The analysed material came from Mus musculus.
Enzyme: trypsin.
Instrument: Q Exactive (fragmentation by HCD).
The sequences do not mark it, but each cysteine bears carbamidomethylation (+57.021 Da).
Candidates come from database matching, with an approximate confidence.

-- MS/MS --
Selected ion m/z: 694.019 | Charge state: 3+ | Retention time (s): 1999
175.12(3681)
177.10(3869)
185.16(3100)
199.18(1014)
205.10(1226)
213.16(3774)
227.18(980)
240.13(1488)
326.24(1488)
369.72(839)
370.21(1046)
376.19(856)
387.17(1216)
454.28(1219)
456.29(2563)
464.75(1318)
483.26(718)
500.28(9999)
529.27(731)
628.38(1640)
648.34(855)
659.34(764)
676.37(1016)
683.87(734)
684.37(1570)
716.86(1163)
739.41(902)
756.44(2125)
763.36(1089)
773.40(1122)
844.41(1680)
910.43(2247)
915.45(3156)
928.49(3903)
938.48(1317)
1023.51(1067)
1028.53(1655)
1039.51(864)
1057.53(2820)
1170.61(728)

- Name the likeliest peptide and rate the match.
  GFSDKLDFLEGDQKPVER (confidence 0.99)

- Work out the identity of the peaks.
  y1 at 175.12, a2 at 177.10, b2 at 205.10, y6-H2O^2 at 369.72, y6-NH3^2 at 370.21, internal LDF at 376.19, y8^2 at 464.75, y4-NH3 at 483.26, y4 at 500.28, y9^2 at 529.27, y5 at 628.38, b6 at 648.34, y11^2 at 659.34, y12^2 at 716.86, y6-NH3 at 739.41, y6 at 756.44, b7 at 763.36, y13^2 at 773.40, b8 at 910.43, y8 at 928.49, y16^2 at 938.48, b9 at 1023.51, y9-H2O at 1039.51, y9 at 1057.53, y10 at 1170.61

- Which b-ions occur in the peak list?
  b2, b6, b7, b8 and b9.

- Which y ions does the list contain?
  y1, y4, y5, y6, y8, y9, y10, y11, y12, y13 and y16.